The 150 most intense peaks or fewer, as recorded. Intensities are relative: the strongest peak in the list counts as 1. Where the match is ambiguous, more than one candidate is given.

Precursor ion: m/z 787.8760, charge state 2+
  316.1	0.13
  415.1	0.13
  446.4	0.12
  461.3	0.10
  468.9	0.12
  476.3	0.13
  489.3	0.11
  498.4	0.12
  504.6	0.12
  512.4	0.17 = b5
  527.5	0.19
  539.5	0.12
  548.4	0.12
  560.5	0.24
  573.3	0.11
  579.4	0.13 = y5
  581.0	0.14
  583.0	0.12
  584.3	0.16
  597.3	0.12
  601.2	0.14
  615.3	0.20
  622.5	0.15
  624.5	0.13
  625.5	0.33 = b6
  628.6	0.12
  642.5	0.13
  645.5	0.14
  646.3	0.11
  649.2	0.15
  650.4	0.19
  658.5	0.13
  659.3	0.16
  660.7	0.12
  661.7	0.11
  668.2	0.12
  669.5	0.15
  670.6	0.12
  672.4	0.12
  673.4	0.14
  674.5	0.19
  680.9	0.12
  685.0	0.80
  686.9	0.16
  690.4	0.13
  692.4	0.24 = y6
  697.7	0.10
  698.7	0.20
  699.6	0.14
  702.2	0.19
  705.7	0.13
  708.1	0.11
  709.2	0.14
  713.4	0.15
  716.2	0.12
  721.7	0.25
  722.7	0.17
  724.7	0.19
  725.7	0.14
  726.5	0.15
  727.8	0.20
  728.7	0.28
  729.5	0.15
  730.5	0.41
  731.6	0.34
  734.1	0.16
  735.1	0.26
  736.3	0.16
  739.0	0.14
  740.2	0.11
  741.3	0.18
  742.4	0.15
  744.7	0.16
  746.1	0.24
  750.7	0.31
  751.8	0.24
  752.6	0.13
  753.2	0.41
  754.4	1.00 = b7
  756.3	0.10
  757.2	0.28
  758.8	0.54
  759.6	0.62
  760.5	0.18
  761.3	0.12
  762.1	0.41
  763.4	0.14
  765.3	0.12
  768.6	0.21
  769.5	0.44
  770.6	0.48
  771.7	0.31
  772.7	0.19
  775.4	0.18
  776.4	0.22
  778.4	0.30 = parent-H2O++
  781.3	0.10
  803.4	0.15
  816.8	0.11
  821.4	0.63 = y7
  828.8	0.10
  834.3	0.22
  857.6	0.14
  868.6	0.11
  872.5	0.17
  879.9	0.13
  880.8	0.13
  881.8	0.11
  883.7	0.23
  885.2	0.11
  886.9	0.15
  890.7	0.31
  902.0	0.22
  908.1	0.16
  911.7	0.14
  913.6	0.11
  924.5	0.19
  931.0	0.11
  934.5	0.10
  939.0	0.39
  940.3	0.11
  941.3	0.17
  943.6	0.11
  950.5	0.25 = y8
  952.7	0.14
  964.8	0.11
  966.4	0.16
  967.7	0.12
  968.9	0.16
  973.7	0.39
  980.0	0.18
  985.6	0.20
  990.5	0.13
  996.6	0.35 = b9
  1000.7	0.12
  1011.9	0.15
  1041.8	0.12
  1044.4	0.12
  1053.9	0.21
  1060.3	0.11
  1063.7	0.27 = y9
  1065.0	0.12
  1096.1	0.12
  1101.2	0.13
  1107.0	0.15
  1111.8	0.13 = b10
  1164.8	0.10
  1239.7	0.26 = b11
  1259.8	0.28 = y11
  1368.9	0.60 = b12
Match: MIAPVLEELDQEMG
Confidence in the match: 0.99
Mods: none
Molecular formula: C67H111N15O24S2
Monoisotopic mass: 1573.7368 Da
Mass error: +0.4 ppm
Backbone bonds with an ion: 9 of 13
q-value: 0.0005
Taxon: Bacillus subtilis
Peptide ends: one end was not made by the enzyme
Order not shown by the fragments: M1-A3, P4-V5, M13-G14

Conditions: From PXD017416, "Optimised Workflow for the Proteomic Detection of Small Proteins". Taxon: Bacillus subtilis subsp. subtilis str. 168. It compares small protein enrichment on small-pore solid phase material, alternative proteases to trypsin (Lys-C, Arg-C, chymotrypsin) and a proteogenomic search database, and applies the protocol to cells grown under 14 conditions. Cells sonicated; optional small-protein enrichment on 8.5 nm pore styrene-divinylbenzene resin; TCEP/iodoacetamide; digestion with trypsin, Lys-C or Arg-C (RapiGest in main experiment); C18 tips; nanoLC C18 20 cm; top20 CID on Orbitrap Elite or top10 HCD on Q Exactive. Sample details: strain: 168 trp+; material: cells (intracellular proteins); extract: Lys-C digest; method: LTQ Orbitrap Elite, CID. The sample was digested using trypsin. The fragments were produced by CID. Fragment masses are of low resolution, good to about 0.5 m/z.